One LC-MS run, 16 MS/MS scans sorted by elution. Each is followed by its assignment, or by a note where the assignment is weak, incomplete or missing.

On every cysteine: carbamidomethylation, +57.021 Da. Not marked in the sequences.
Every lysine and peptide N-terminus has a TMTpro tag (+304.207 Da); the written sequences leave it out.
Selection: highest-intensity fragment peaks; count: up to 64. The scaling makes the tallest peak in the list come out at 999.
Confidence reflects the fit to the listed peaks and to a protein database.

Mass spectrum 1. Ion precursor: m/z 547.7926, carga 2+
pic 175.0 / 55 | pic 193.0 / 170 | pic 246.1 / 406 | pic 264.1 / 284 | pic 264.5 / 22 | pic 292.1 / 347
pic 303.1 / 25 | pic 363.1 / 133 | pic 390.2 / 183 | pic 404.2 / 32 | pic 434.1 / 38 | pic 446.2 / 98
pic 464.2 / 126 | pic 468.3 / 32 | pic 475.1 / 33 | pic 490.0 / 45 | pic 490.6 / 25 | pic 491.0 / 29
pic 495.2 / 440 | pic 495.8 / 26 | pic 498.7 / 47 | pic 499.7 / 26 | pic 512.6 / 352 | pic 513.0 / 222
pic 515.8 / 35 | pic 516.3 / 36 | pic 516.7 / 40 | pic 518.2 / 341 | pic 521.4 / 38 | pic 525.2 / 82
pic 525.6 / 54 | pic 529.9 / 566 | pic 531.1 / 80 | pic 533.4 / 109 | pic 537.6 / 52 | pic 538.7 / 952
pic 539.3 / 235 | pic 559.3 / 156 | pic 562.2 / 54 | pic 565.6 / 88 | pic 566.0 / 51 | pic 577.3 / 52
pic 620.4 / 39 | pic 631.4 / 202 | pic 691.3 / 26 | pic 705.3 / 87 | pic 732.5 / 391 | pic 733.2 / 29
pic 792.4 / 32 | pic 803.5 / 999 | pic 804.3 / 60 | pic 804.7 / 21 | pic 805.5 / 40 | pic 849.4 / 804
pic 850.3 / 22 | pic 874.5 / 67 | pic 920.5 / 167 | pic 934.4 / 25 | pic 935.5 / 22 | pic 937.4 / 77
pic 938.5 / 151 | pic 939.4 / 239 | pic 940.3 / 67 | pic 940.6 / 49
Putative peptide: VESGGADR
How sure: toss-up
Alternative assignments: none found
Assigned peaks:
m/z 175.0: y1 +R
m/z 475.1: y5
m/z 562.2: y6 +S
m/z 691.3: y7 +E
m/z 404.2: b1 +V
m/z 533.4: b2 +E
m/z 620.4: b3 +S
m/z 920.5: b7
m/z 538.7: prec-H2O(2+)

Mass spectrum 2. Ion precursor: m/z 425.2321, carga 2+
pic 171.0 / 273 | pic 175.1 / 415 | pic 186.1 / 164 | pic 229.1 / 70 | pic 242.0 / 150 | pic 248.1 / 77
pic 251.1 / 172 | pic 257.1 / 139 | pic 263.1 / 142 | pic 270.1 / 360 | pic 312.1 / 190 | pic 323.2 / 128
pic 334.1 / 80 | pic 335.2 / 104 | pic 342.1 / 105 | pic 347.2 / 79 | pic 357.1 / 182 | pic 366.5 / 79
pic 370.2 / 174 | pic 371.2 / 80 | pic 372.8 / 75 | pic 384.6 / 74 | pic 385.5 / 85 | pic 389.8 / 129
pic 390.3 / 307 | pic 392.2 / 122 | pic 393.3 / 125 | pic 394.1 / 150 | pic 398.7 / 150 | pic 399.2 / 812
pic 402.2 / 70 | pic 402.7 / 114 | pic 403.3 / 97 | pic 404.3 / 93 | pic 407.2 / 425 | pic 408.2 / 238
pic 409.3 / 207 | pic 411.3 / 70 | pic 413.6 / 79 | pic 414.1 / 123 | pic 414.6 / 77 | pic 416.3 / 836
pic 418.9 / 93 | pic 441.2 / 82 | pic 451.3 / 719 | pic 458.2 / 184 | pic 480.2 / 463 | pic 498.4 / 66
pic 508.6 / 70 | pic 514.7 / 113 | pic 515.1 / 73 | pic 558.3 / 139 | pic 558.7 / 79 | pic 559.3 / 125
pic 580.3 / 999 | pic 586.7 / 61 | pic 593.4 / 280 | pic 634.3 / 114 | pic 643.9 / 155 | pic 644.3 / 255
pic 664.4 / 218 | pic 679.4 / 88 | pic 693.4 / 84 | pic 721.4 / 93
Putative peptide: unknown

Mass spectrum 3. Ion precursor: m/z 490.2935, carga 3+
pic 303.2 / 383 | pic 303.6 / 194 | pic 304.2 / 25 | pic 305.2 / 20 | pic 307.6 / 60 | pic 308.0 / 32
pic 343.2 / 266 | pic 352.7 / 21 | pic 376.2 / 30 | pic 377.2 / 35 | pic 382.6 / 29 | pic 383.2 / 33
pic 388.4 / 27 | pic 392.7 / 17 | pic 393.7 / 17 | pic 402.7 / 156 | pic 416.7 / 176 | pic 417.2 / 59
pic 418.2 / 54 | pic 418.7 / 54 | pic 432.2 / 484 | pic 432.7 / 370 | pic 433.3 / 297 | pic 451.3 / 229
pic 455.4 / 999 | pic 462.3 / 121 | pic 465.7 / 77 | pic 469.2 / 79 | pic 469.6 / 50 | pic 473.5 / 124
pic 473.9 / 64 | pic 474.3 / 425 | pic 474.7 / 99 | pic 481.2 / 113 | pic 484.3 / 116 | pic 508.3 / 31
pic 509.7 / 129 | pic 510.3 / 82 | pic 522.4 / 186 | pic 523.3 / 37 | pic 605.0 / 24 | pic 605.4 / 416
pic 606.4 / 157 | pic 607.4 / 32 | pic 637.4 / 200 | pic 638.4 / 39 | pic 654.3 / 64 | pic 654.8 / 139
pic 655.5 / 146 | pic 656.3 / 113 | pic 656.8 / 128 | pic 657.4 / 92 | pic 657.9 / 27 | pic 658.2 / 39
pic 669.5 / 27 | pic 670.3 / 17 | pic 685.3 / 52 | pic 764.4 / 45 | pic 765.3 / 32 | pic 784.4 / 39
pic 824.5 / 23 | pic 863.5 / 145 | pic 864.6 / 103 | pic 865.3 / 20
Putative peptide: no peptide assigned

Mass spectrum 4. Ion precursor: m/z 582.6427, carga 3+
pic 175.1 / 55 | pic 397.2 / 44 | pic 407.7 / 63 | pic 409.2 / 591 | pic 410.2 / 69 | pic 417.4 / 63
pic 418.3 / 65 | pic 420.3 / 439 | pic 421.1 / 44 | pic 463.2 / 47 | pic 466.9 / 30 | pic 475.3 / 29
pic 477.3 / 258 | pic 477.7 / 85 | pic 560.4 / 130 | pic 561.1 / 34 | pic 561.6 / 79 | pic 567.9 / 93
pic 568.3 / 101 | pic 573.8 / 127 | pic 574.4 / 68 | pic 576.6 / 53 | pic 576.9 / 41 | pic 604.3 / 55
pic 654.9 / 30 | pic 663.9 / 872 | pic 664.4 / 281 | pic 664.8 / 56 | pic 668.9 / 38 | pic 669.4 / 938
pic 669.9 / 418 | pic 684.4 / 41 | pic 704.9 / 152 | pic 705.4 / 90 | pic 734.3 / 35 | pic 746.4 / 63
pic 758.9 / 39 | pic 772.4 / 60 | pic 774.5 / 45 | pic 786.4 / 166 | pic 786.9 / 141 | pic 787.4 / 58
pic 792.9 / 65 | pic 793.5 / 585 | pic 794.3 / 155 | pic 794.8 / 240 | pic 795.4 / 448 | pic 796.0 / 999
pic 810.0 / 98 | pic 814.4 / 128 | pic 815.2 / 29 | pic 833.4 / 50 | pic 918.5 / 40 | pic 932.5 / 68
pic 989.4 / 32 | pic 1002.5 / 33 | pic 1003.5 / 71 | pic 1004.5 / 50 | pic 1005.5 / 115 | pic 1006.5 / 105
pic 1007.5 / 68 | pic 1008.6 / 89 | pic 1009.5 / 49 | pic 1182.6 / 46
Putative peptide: DYTLRPTADAYR
How sure: very likely
Alternative assignments: none found
Assigned peaks:
m/z 175.1: y1 +R
m/z 409.2: y3 +AY
m/z 793.5: y7
m/z 397.2: y7(2+)
m/z 475.3: y8(2+) +R
m/z 663.9: y11(2+) +YTL
m/z 420.3: b1 +D
m/z 684.4: b3 +YT
m/z 477.3: b5(2+) +LR
m/z 669.4: b9(2+)
m/z 704.9: b10(2+) +A
m/z 786.4: b11(2+) +Y
m/z 573.8: y10-H2O(2+) or y10-NH3(2+)
m/z 410.2: y3 isotope
m/z 421.1: b1 isotope
m/z 794.3: y7 isotope

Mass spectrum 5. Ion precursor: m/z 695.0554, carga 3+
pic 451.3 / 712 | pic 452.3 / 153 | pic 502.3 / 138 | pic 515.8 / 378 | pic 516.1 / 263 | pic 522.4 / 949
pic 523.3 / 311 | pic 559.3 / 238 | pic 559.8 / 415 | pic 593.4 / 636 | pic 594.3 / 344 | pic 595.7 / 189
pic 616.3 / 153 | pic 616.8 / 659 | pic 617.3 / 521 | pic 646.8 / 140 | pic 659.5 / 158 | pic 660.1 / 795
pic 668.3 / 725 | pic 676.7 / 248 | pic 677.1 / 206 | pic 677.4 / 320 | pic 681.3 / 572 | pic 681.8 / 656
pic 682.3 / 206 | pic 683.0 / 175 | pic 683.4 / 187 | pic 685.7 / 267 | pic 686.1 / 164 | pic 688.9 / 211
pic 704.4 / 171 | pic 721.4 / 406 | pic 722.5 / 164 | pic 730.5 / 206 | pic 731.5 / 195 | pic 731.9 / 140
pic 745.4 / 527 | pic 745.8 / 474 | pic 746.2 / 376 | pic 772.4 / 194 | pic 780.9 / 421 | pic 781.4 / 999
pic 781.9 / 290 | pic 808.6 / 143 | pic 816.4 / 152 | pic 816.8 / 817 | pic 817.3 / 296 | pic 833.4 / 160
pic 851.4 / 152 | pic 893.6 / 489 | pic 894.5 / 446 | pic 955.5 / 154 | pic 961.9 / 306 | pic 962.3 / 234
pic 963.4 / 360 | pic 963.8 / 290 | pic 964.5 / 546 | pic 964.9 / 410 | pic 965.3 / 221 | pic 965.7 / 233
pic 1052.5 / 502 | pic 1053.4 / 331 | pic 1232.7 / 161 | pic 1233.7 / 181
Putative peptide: no confident match

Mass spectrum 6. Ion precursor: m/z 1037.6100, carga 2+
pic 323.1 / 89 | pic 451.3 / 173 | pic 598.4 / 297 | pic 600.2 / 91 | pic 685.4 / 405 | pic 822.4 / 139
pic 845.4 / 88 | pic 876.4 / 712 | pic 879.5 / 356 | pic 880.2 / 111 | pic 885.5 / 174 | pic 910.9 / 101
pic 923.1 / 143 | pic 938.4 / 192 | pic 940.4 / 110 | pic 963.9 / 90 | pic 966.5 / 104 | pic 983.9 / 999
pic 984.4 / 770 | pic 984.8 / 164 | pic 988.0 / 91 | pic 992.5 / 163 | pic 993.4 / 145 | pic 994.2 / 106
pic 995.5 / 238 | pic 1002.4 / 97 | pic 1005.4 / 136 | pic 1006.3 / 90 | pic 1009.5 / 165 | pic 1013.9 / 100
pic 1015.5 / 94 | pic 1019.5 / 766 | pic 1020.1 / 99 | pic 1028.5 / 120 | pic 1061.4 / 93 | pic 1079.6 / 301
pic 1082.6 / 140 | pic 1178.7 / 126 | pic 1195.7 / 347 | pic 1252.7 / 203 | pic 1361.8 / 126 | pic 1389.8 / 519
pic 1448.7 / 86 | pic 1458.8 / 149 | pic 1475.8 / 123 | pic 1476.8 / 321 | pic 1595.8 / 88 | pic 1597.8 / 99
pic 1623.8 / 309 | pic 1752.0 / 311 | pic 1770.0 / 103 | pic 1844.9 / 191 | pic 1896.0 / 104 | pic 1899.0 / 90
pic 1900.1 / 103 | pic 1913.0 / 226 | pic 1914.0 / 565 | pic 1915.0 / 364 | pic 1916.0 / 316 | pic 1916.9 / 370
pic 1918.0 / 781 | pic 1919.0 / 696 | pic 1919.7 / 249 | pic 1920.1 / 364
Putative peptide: unknown

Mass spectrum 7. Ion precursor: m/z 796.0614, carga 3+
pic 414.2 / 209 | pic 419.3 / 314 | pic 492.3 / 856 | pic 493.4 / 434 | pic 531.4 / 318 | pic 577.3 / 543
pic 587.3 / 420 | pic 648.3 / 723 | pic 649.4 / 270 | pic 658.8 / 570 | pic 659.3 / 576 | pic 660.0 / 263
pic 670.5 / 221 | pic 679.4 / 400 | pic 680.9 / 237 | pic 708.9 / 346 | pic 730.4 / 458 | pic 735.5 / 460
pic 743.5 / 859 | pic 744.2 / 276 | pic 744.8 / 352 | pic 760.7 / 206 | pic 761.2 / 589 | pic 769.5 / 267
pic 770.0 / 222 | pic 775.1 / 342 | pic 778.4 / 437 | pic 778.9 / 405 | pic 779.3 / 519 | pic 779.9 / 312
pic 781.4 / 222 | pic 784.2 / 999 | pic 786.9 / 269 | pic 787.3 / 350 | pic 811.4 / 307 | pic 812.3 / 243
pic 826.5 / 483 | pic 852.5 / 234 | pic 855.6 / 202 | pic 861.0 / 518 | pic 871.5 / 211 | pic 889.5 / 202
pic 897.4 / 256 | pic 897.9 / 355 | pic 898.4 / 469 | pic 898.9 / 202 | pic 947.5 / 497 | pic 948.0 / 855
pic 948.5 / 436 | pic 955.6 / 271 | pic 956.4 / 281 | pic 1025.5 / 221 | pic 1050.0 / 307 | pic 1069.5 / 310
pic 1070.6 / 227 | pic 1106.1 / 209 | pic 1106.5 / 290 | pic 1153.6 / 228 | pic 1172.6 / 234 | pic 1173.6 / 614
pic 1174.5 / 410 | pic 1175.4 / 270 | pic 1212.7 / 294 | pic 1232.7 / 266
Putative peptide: unidentified

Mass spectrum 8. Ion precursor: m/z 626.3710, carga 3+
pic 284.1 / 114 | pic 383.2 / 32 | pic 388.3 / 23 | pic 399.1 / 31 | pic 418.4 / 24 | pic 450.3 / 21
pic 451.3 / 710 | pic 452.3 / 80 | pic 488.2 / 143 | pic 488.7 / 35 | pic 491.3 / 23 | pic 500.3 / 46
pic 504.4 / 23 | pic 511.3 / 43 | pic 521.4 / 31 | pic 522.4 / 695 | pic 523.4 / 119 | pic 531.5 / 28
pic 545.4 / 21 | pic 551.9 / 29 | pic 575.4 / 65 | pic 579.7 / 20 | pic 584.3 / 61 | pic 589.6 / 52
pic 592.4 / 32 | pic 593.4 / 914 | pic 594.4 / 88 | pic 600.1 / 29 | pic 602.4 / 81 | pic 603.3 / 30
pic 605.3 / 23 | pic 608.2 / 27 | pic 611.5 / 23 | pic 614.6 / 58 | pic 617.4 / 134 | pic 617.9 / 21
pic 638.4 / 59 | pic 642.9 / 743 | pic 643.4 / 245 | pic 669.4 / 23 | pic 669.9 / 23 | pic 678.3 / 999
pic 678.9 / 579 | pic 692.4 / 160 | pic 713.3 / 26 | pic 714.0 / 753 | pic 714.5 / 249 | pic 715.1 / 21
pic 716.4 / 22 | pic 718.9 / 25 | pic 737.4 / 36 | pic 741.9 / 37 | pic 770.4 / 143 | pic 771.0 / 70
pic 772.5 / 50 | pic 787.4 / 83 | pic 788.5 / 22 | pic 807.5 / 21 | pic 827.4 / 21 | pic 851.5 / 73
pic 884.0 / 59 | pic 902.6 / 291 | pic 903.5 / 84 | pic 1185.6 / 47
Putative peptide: no confident match

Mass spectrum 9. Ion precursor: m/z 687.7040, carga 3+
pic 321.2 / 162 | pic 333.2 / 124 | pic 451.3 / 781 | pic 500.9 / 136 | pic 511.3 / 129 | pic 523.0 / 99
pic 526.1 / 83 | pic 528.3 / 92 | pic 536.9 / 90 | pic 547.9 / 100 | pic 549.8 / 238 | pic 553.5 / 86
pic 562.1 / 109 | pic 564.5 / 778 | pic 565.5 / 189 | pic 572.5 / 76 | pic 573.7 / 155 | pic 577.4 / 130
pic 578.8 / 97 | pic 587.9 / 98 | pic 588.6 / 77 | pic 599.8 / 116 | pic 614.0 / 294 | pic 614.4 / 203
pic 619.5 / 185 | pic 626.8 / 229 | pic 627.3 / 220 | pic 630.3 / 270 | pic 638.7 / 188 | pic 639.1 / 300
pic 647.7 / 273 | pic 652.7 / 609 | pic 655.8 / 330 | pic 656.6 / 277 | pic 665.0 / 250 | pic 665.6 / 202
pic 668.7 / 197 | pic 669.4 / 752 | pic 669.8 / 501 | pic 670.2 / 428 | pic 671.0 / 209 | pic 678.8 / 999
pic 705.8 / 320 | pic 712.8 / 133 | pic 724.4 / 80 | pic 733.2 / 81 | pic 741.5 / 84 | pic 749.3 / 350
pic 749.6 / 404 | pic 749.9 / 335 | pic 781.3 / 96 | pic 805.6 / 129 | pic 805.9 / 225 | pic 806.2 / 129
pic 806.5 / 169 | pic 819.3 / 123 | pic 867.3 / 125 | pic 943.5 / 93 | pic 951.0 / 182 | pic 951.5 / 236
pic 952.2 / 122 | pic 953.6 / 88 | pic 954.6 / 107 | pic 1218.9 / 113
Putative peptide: no confident match

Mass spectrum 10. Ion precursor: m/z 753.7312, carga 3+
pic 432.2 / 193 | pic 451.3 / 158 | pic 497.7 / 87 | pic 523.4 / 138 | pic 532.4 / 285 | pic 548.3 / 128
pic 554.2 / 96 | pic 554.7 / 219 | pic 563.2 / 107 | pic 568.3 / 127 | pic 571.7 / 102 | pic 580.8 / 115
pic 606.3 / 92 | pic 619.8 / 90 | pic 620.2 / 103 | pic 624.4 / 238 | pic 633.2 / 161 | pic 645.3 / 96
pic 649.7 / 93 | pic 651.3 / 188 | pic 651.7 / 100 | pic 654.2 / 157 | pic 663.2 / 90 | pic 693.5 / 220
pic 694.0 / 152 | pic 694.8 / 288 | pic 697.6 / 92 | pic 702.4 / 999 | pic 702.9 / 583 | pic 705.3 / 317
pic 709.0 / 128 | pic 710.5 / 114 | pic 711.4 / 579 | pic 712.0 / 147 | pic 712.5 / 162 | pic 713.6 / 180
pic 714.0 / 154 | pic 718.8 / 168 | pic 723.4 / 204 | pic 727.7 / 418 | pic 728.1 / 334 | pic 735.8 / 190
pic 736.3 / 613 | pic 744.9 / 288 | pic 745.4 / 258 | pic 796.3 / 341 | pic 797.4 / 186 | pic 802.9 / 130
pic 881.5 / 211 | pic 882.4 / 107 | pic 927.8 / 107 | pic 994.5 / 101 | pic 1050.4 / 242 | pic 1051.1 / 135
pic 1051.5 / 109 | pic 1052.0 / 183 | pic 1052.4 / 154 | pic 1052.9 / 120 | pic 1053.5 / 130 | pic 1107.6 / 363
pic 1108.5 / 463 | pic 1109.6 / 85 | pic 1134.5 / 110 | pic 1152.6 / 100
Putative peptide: FAAETGLSAPTLPWHSNR
How sure: long shot
Alternative assignments: none found
Assigned peaks:
m/z 796.3: y6
m/z 1107.6: y9 +PTL
m/z 633.2: y11(2+) +SA
m/z 523.4: b2 +FA
m/z 723.4: b4 +AE
m/z 881.5: b6 +TG
m/z 994.5: b7 +L
m/z 1152.6: b9 +SA
m/z 797.4: y6 isotope
m/z 882.4: b6 isotope

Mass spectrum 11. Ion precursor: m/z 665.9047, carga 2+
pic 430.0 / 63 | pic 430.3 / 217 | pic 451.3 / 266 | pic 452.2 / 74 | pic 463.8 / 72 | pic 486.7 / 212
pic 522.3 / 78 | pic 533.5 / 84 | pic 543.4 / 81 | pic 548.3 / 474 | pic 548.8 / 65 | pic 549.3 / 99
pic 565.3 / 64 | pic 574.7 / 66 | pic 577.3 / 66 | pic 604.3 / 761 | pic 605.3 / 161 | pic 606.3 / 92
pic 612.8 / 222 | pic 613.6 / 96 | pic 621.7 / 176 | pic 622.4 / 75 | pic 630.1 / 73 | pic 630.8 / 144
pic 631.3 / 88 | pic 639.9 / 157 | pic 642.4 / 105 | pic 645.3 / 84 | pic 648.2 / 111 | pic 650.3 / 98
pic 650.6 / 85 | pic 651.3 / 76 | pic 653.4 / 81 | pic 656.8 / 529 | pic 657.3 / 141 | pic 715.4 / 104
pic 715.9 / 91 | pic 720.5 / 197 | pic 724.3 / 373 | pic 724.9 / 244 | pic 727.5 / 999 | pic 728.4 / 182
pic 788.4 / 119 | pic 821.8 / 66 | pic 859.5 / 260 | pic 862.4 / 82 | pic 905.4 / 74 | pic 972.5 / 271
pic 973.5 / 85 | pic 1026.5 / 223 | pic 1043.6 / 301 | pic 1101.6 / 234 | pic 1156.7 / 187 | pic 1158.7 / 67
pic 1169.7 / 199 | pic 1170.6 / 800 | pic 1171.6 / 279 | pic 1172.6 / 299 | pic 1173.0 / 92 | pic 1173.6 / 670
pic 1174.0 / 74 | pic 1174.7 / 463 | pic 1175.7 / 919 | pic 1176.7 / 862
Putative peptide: PSDAIALALR
How sure: very likely
Alternative assignments: none found
Assigned peaks:
m/z 543.4: y5
m/z 727.5: y7 +AI
m/z 604.3: b3 +PSD
m/z 788.4: b5 +AI
m/z 859.5: b6 +A
m/z 972.5: b7 +L
m/z 1043.6: b8 +A
m/z 1156.7: b9 +L
m/z 656.8: prec-H2O(2+)
m/z 605.3: b3 isotope
m/z 728.4: y7 isotope
m/z 973.5: b7 isotope

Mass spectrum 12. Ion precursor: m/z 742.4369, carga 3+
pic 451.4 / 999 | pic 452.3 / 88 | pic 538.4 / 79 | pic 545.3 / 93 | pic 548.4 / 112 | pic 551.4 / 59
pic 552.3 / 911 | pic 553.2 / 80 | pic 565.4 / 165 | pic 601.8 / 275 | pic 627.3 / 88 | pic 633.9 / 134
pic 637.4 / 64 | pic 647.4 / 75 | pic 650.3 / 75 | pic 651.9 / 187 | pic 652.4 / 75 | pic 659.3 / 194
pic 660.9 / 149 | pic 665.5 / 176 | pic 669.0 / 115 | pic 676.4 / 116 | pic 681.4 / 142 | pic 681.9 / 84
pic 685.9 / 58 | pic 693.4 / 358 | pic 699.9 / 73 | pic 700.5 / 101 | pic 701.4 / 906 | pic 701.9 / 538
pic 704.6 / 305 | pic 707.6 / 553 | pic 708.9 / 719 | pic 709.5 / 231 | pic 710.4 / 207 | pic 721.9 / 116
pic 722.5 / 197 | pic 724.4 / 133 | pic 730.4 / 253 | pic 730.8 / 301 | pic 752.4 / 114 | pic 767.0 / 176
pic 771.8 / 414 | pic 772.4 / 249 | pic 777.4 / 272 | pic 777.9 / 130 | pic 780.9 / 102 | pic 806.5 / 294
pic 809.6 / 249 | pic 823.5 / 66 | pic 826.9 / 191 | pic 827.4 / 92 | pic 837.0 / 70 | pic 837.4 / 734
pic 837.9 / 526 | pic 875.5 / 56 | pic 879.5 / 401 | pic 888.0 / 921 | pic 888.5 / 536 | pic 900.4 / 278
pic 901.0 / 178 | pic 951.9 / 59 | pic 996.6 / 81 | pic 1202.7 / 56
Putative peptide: SSTTPTPLLDVSGLTK
How sure: near certain
Alternative assignments: none found
Assigned peaks:
m/z 451.4: y1 +K
m/z 552.3: y2 +T
m/z 665.5: y3 +L
m/z 722.5: y4 +G
m/z 809.6: y5 +S
m/z 724.4: y11(2+)
m/z 823.5: y13(2+) +TP
m/z 681.4: b4
m/z 879.5: b6 +PT
m/z 545.3: b8(2+) +PL
m/z 1202.7: b9 +L
m/z 659.3: b10(2+) +D
m/z 708.9: b11(2+) +V
m/z 752.4: b12(2+) +S
m/z 780.9: b13(2+) +G
m/z 837.4: b14(2+) +L
m/z 888.0: b15(2+) +T
m/z 647.4: y3-H2O
m/z 699.9: b11-H2O(2+)
m/z 452.3: y1 isotope
m/z 553.2: y2 isotope

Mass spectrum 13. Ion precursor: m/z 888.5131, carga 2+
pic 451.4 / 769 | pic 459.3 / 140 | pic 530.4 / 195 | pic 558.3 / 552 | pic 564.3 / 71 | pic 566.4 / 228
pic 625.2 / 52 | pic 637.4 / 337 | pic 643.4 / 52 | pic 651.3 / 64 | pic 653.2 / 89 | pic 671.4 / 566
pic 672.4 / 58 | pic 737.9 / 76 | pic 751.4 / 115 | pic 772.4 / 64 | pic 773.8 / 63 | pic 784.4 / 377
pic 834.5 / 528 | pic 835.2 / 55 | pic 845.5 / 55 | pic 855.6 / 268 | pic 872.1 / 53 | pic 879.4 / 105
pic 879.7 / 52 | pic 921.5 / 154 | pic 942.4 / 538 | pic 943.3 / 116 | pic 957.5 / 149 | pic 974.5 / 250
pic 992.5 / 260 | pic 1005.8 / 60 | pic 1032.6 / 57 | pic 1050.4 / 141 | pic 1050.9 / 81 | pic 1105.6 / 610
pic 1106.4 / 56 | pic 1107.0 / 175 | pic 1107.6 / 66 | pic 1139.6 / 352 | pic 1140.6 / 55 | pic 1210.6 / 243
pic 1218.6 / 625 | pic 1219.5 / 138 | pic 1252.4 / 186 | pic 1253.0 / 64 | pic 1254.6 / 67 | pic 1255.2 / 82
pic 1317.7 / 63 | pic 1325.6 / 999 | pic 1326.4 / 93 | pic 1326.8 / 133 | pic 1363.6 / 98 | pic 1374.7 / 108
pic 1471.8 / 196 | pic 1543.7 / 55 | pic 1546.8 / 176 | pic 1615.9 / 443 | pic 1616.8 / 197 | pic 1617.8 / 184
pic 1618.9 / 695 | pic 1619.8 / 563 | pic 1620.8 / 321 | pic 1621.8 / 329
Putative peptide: no reliable match

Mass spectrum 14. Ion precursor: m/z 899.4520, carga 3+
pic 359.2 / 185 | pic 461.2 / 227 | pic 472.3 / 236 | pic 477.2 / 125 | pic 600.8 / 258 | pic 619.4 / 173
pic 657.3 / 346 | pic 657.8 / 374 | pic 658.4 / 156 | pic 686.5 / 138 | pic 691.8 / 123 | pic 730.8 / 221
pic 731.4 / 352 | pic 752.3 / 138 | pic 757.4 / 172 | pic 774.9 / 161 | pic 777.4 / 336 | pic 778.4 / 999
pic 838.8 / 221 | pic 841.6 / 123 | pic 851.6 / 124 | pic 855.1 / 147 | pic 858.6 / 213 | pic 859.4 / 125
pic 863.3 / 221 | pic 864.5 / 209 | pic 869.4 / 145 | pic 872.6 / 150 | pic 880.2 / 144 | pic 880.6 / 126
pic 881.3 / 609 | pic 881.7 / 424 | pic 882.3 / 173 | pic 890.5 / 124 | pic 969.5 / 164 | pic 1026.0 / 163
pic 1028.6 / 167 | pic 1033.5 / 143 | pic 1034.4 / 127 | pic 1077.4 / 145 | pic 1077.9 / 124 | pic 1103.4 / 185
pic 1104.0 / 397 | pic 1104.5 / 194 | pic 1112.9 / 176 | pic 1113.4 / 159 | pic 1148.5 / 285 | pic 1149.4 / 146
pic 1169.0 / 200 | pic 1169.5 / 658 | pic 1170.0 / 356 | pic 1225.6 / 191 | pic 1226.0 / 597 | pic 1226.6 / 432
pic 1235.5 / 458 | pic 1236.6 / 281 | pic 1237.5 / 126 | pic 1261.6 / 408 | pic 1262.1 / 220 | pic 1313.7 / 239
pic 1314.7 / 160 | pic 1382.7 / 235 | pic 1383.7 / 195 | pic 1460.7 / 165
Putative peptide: no reliable match

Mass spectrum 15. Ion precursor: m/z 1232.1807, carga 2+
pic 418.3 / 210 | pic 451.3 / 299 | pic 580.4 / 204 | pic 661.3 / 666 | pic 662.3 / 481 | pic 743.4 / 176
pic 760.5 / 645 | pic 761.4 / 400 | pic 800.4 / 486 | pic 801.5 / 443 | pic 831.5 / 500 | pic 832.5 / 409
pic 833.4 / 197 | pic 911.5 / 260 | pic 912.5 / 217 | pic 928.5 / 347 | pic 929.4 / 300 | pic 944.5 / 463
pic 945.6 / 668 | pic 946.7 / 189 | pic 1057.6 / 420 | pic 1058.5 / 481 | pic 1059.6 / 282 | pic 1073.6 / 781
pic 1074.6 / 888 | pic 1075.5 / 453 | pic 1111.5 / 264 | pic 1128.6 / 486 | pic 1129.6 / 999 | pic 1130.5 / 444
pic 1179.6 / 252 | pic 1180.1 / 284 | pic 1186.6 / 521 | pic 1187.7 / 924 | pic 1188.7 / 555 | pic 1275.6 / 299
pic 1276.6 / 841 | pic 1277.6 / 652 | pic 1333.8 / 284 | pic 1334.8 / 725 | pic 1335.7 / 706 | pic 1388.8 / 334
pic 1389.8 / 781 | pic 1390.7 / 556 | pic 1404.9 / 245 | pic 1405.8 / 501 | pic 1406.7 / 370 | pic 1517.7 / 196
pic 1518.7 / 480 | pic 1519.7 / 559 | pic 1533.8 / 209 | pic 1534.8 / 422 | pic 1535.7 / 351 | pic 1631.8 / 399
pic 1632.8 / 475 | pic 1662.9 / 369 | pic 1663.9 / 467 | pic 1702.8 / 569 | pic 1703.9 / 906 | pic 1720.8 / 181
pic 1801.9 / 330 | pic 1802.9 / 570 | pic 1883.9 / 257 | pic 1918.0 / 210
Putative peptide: none found

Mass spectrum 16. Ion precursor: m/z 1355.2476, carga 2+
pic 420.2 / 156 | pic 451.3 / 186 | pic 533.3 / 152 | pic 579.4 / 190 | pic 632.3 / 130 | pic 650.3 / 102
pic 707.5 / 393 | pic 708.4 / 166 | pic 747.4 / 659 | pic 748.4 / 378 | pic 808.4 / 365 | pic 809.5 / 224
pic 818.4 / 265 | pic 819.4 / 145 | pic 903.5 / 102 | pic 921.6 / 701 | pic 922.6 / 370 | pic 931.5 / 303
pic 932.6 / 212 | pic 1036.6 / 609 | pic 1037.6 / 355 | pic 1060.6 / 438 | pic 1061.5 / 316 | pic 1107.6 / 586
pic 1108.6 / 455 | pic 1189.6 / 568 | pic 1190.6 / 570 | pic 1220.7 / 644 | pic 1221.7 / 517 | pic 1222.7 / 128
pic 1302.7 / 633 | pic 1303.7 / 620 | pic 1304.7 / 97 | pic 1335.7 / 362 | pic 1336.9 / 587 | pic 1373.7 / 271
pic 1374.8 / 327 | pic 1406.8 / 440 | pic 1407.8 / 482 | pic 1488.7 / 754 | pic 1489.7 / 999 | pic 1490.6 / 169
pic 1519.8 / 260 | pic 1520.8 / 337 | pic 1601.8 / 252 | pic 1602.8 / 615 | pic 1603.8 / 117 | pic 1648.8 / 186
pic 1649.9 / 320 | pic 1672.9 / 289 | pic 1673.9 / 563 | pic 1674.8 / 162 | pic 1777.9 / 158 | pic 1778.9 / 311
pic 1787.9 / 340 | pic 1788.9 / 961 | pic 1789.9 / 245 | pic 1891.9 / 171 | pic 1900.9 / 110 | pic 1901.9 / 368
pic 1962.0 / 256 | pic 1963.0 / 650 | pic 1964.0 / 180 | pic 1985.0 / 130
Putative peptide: unknown

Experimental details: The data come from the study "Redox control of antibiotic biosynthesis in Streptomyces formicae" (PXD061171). The sample originates from Streptomyces formicae. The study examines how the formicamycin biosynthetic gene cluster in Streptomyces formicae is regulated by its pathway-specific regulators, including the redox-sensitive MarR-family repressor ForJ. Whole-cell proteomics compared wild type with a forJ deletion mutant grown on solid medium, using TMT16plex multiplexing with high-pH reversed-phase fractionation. Recorded for this sample: material: whole-cell biomass; medium: SFM agar; time: 5 days growth. Proteolytic enzyme: trypsin. MS/MS on Orbitrap Eclipse, fragmentation by CID. The fragment scans are low resolution (about ±0.5 m/z).